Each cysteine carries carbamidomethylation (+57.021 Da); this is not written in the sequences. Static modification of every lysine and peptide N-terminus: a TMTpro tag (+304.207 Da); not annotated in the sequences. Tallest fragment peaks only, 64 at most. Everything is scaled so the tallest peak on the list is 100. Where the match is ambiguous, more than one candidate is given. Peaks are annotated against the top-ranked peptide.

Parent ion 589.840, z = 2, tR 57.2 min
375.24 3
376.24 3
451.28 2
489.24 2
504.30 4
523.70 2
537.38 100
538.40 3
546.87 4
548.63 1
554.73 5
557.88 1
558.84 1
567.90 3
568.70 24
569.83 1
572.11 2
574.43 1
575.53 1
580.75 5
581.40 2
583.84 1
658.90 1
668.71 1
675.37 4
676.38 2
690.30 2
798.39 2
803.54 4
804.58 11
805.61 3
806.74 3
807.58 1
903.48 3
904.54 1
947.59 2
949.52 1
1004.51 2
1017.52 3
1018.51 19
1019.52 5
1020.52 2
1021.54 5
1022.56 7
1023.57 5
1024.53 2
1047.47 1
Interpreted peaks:
| m/z | ion |
|---|---|
| 375.24 | y3 +VTR |
| 504.30 | y4 +E |
| 803.54 | y7 +LGE |
| 376.24 | b1 +A |
| 489.24 | b2 +L |
| 675.37 | b4 +GE |
| 804.58 | b5 +E |
| 903.48 | b6 +V |
| 1004.51 | b7 +T |
| 676.38 | b4 isotope |
| 805.61 | b5 isotope |
| 904.54 | b6 isotope |
Best candidate: ALGEEVTR [0.90]
Modifications: only the fixed ones
Chemical formula: C44[13C]7H88N12[15N]2O17
Theoretical neutral mass: 1177.6627 Da
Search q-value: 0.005
Observed mass: 1177.665 Da
Order not shown by the fragments: G3-E4

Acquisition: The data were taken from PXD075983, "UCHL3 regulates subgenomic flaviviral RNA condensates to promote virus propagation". The sample originates from Homo sapiens. Sample conditions: strain: HEK293; material: streptavidin pulldown of cell lysate; extract: biotinylated proteins (BASU proximity labelling, streptavidin enrichment); mixed conditions: ZIKV sfRNA-BoxB or control RNA motif, Zika virus or mock infection. Peptides were generated by digestion with trypsin. Instrument: Q Exactive HF; fragmentation: CID. Fragments were measured at unit resolution, so match them within 0.5 m/z.